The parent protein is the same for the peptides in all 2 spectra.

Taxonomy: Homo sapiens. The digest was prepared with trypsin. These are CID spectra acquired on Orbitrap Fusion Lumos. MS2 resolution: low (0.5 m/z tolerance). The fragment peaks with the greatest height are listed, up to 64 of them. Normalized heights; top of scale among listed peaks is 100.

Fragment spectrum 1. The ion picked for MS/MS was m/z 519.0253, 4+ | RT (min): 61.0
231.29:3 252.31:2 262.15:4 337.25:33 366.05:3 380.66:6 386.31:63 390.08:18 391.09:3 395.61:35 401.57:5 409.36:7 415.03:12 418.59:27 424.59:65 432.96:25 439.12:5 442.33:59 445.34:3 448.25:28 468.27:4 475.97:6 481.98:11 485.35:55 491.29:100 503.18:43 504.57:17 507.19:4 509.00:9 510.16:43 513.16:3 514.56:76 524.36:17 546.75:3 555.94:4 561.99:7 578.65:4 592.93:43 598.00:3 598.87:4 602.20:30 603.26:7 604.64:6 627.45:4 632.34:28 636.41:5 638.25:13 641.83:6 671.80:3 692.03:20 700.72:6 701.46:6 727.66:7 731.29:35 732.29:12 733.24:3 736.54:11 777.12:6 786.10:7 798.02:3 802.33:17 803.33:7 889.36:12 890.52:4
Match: [TMTpro]-RPDSTWHSAEVIQSR (0.99)
Annotation: 262.15 (y2) | 337.25 (b3++) | 380.66 (b4++) | 390.08 (y3) | 391.09 (y3 M+1) | 395.61 (b7+++) | 424.59 (b8+++) | 445.34 (y8++) | 448.25 (b9+++) | 491.29 (b10+++) | 503.18 (y4) | 514.56 (parent-H2O++++) | 524.36 (b6++ or b11+++) | 592.93 (b7++) | 602.20 (y5) | 603.26 (y5 M+1) | 636.41 (b8++) | 671.80 (b9++) | 700.72 (y12++) | 731.29 (y6) | 732.29 (y6 M+1) | 736.54 (b10++) | 802.33 (y7) | 803.33 (y7 M+1) | 889.36 (y8) | 890.52 (y8 M+1)

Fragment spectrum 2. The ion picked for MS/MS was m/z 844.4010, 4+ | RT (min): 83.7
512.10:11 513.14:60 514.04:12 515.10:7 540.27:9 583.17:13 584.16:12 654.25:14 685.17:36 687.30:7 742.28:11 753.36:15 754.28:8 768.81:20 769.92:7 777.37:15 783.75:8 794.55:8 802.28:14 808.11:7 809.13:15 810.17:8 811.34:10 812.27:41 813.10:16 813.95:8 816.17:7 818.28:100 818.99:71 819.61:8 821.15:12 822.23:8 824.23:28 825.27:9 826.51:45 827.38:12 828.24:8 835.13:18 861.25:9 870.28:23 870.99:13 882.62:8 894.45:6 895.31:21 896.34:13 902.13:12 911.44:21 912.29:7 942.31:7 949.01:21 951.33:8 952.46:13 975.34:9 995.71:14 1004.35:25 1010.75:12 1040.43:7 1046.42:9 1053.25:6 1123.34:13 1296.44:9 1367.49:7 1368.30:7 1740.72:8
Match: [Acetyl]-AAQGAAAAVAAGTSGVAGEGEPGPGENAAAEGTAPSPGR (0.99)
Annotation: 512.10 (b6) | 513.14 (y5) | 514.04 (y5 M+1) | 583.17 (b7) | 654.25 (b8) | 685.17 (y7) | 742.28 (y8) | 753.36 (b9) | 754.28 (b9 M+1) | 777.37 (b19++) | 818.28 (y18++) | 824.23 (b10) | 825.27 (b10 M+1) | 861.25 (b21-H2O++) | 870.28 (b21++) | 882.62 (y19++) | 895.31 (b11) | 896.34 (b11 M+1) | 911.44 (y20++) | 942.31 (y10) | 952.46 (b12) | 1004.35 (y22++) | 1040.43 (y23++) | 1053.25 (b13) | 1123.34 (b14-NH3) | 1296.44 (b16)

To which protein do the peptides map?
Histone acetyltransferase KAT8 (KAT8, Q9H7Z6).

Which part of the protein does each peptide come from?
AAQGAAAAVAAGTSGVAGEGEPGPGENAAAEGTAPSPGR (2-40), RPDSTWHSAEVIQSR (65-79).

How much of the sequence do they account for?
In residues: 54 of 458, or 12%.